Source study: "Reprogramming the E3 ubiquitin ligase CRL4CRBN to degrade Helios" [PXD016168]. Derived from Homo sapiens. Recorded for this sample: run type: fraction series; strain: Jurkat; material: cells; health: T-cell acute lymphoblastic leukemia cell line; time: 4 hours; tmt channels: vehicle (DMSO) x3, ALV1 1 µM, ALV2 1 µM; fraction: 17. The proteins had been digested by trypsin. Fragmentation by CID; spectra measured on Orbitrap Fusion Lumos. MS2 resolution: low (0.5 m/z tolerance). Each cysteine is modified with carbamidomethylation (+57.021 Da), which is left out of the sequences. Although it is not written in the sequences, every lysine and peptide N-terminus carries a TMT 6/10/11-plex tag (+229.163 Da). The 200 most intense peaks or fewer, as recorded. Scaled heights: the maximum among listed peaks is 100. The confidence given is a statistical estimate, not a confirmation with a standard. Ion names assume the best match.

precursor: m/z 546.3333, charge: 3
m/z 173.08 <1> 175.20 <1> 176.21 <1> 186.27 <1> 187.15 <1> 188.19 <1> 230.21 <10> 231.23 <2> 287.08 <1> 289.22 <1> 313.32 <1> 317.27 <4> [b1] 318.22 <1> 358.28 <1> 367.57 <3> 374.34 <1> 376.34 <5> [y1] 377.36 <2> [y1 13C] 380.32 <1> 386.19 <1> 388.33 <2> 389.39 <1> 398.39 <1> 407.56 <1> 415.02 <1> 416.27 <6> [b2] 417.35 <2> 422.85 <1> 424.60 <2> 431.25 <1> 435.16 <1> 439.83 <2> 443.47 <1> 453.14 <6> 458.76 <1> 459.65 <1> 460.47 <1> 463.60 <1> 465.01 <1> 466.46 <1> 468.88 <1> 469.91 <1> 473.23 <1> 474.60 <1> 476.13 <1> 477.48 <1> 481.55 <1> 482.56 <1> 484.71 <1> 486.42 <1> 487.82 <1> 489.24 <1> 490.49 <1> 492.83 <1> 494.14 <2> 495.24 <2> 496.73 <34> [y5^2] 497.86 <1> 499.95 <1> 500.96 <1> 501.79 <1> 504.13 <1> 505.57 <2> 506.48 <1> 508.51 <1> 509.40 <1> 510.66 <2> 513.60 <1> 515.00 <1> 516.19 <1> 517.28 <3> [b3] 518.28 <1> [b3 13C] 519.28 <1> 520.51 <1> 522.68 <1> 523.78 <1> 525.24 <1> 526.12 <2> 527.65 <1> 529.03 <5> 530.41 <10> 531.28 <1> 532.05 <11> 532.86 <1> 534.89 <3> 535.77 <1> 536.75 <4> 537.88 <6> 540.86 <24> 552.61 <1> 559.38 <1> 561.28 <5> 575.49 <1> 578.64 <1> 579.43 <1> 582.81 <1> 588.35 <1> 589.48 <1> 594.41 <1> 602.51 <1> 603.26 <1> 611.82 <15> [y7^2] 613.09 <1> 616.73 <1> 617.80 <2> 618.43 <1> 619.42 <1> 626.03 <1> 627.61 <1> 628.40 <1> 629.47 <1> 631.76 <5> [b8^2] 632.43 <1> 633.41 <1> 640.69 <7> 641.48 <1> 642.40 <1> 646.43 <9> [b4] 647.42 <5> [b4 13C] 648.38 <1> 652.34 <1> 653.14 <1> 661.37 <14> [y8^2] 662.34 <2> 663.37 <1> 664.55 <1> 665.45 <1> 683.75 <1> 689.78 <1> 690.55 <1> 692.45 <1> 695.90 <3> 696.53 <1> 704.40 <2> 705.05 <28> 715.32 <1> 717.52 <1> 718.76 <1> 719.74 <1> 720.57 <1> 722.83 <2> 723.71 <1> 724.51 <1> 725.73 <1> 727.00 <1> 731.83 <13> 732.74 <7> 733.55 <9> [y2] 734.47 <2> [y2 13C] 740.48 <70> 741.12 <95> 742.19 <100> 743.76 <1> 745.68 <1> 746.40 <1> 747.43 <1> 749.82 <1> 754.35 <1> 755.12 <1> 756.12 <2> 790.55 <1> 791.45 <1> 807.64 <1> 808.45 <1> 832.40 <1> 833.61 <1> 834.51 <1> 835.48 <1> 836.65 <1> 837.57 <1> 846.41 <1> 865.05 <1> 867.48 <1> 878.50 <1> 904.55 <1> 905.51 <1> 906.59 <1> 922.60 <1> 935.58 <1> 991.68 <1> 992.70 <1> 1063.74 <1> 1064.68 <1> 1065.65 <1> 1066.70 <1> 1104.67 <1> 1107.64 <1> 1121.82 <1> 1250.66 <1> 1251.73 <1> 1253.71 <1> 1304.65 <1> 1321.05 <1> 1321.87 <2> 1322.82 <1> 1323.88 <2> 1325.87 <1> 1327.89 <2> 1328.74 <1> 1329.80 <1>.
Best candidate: SVTESGNKK - 99%
Molecular formula: C62[13C]12H128N15[15N]3O22 | Calculated mass: 1635.9764 Da | Error: +1.0 ppm | Share of listed intensity explained: 17% | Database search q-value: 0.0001 | Protein match: Telomere-associated protein RIF1 (RIF1, Q5UIP0) | Precursor neutral mass: 1635.978 Da